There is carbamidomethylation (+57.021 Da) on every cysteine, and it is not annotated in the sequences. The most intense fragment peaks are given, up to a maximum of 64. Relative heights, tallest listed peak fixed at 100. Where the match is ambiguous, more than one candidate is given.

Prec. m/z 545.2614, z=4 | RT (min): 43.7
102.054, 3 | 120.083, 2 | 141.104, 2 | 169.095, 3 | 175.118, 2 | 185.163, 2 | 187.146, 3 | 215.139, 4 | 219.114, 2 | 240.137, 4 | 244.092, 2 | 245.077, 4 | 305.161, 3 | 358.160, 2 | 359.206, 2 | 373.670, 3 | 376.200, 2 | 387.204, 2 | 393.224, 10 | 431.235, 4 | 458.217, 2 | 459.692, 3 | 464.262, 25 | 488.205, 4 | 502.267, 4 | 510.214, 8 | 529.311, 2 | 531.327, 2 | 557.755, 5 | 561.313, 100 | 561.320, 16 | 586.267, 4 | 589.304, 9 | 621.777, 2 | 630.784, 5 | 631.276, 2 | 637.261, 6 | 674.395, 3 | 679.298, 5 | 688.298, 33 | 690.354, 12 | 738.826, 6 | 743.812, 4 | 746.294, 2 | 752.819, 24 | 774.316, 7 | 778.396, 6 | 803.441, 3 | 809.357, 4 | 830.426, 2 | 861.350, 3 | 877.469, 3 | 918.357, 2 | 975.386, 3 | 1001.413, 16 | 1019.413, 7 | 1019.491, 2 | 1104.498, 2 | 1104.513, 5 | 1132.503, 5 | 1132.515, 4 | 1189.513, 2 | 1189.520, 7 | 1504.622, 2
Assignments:
175.118  y1
393.224  y3
464.262  y4
561.313  y5
674.395  y6
803.441  y7
637.261  b5
774.316  b6
861.350  b7
918.357  b8
459.692  b8^2
1019.413  b9
510.214  b9^2
1132.503  b10
1189.520  b11
630.784  b12^2
688.298  b13^2
1504.622  b14
752.819  b14^2
809.357  b15^2
305.161  y2-NH3
376.200  y3-NH3
1001.413  b9-H2O
557.755  b10-H2O^2
586.267  b11-H2O^2
621.777  b12-H2O^2
679.298  b13-H2O^2
743.812  b14-H2O^2
1104.513  a10
187.146  internal TI-CO
215.139  internal TI
219.114  internal AF
244.092  internal GAD
245.077  internal DE
358.160  internal DEL
387.204  internal PAAF
102.054  imm E
120.083  imm F
Proposed sequence: SYDRDHSGTIGADELPAAFR
ID confidence: 99%
Monoisotopic mass: 2177.0138 Da | Error: +1.3 ppm | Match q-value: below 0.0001 | Protein's organism: Cyprinus carpio | Observed mass: 2177.016 Da | Residues whose order the peaks leave open: S1-D5, A18-F19

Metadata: The specimen is from Cyprinus carpio. Sample details: material: skin mucus; treatment: Ichthyophthirius multifiliis exposure by cohabitation; time: 9 days post-exposure; group: exposed 9 days. For digestion, trypsin was used. The mass spectrometer was TripleTOF 5600.